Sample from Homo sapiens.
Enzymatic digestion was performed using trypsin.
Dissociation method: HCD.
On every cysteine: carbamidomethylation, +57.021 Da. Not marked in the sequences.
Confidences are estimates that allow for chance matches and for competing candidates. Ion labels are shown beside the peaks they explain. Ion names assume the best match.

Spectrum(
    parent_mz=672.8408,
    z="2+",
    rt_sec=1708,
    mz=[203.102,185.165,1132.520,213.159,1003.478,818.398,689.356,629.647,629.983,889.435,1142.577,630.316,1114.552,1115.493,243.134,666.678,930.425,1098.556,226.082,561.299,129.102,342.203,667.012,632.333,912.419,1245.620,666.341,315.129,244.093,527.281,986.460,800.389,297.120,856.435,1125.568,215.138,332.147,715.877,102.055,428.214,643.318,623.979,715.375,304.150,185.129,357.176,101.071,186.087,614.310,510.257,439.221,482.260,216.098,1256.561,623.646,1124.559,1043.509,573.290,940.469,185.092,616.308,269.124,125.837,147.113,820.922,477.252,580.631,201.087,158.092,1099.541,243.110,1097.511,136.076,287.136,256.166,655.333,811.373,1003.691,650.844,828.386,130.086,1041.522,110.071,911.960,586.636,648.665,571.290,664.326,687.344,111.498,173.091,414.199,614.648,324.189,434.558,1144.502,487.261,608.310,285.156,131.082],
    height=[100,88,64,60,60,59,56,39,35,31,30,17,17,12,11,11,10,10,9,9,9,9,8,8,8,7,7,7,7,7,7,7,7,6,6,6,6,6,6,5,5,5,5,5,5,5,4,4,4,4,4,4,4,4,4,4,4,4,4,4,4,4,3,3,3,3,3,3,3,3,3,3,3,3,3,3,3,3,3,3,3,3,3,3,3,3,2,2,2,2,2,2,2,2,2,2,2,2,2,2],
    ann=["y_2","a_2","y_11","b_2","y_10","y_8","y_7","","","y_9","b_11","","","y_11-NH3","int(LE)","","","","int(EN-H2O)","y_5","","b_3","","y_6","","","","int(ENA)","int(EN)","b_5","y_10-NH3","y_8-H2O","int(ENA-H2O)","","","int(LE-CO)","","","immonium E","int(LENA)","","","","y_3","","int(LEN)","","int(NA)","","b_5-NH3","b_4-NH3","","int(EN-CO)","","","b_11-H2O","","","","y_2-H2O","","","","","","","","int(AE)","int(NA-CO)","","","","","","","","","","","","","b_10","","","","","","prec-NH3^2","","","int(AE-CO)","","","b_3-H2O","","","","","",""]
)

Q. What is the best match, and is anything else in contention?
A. VLENAEGARTTPS (secure)